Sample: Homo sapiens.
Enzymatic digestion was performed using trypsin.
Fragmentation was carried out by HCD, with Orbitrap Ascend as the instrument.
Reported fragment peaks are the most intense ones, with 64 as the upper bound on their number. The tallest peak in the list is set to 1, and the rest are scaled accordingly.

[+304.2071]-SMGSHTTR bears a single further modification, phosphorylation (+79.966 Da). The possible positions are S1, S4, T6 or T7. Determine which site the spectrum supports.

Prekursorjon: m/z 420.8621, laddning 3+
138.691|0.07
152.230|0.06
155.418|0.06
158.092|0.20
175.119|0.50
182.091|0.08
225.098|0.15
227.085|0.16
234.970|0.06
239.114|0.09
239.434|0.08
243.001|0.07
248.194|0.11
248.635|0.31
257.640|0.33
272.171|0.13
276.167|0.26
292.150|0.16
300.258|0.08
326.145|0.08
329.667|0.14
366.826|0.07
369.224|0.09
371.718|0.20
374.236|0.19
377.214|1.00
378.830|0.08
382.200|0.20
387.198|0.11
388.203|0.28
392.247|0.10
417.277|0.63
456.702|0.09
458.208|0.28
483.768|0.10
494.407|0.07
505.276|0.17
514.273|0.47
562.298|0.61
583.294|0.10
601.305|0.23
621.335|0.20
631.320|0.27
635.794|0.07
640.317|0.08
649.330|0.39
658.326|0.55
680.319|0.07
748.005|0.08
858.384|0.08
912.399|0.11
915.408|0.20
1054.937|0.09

The peptide is [+304.2071]-S[+79.9663]MGSHTTR; the site is S1. A fit to y6++ at 329.667, y5 at 601.305 and y6 at 658.326 is obtained with S1 and not with S4. The evidence from y3 at 377.214, y4 at 514.273 and y6 at 658.326 fits S1 and not T6. Placement on S1 fits y3 at 377.214, y4 at 514.273 and y6 at 658.326; placement on T7 does not.

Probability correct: 99%
Matched peaks: {"y1-NH3": 158.092, "y1": 175.119, "internal SH": 225.098, "internal HT": 239.114, "y4-H2O++": 248.635, "y4++": 257.640, "y2": 276.167, "y5-H2O++": 292.150, "internal SHT": 326.145, "y6++": 329.667, "y3": 377.214, "p-H3PO4+++": 388.203, "b2-H3PO4": 505.276, "y4": 514.273, "b3-H3PO4": 562.298, "y5-H2O": 583.294, "y5": 601.305, "y6-H2O": 640.317, "b4-H3PO4": 649.330, "y6": 658.326}